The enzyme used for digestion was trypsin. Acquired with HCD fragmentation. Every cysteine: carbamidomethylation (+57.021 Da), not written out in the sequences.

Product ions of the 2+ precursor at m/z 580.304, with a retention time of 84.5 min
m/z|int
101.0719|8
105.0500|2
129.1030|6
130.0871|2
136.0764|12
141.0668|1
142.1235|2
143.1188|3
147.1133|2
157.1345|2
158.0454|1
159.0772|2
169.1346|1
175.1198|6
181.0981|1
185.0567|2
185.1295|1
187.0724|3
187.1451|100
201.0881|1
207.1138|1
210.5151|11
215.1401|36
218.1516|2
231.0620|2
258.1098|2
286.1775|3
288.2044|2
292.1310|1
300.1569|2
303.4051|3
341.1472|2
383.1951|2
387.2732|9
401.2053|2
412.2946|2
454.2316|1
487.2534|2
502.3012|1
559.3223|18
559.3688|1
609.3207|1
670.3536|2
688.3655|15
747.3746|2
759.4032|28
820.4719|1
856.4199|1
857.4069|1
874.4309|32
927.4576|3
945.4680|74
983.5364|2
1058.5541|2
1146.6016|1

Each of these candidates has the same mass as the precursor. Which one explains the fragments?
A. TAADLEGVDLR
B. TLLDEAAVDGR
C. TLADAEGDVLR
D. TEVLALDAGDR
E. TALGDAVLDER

Final answer: C, TLADAEGDVLR. How many b and y ions match? 6 for A, 4 for B, 13 for C, 2 for D and 4 for E.

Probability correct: 0.99
Interpreted peaks: 157.1345 = LA-28 internal, 159.0772 = AD-28 internal, 175.1198 = y1, 185.1295 = LA internal, 187.0724 = AD internal, 187.1451 = a2, 201.0881 = AE internal, 215.1401 = b2, 258.1098 = ADA internal, 286.1775 = b3, 288.2044 = y2, 300.1569 = LAD internal, 383.1951 = b4-18, 387.2732 = y3, 401.2053 = b4, 454.2316 = b5-18, 502.3012 = y4, 559.3223 = y5, 670.3536 = y6-18, 688.3655 = y6, 759.4032 = y7, 856.4199 = y8-18, 857.4069 = y8-17, 874.4309 = y8, 927.4576 = y9-18, 945.4680 = y9, 1058.5541 = y10